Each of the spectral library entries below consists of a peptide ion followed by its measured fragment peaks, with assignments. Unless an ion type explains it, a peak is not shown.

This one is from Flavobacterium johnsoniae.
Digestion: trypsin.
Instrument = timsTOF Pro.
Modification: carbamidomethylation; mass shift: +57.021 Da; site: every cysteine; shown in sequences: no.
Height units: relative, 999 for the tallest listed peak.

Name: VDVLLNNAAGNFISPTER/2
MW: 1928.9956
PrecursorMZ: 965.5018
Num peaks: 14
314.1737 100 b3
328.1852 100 internal-DVL
427.2530 297 b4
441.2697 91 internal-DVLL
502.2625 671 y4
589.2955 999 y5
654.3862 152 b6
822.4293 91 b8-17
839.4562 89 b8
849.4503 199 y7
1020.5132 288 y9
1091.5428 224 y10
1390.6687 153 y13
1503.7540 176 y14
P(correct): 99%

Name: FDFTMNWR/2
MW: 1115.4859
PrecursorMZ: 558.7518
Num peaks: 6
361.1986 117 y2
475.2414 167 y3
606.2811 933 y4
707.3286 999 y5
854.3965 972 y6
969.4221 882 y7
P(correct): 99%